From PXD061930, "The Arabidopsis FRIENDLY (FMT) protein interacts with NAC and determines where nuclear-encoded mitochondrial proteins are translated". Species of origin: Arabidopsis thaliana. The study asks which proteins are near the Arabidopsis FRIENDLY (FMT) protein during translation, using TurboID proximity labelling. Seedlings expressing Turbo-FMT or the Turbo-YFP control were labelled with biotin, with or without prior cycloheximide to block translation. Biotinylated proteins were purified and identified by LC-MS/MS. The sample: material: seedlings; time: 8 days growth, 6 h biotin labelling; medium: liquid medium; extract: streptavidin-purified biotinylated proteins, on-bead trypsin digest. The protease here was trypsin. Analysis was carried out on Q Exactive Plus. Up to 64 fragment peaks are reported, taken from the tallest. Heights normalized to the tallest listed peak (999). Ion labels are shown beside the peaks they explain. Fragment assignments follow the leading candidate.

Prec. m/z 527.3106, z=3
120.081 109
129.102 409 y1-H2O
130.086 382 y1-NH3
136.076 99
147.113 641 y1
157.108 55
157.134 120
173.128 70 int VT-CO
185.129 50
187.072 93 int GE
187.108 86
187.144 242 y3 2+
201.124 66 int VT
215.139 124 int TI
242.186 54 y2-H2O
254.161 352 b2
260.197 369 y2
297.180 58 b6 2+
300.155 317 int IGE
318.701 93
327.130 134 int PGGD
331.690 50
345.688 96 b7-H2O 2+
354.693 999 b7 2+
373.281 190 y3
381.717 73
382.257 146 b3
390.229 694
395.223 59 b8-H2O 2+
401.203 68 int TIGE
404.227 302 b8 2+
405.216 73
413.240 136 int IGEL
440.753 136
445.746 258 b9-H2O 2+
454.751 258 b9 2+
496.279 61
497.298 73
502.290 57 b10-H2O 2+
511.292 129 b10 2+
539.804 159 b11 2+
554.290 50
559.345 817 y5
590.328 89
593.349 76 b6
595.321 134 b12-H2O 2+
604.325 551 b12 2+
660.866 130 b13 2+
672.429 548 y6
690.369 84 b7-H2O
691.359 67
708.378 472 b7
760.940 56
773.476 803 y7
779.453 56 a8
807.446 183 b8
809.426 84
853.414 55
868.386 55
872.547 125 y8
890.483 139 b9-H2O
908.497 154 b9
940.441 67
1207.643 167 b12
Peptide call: RPKPGGDVTIGELLK - very high, 99%
Elemental formula: C70H122N20O21 | Backbone bonds with an ion: 11 of 14 | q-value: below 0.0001 | Neutral mass: 1578.910 Da | Order taken from the database: R1-P2, P4-G6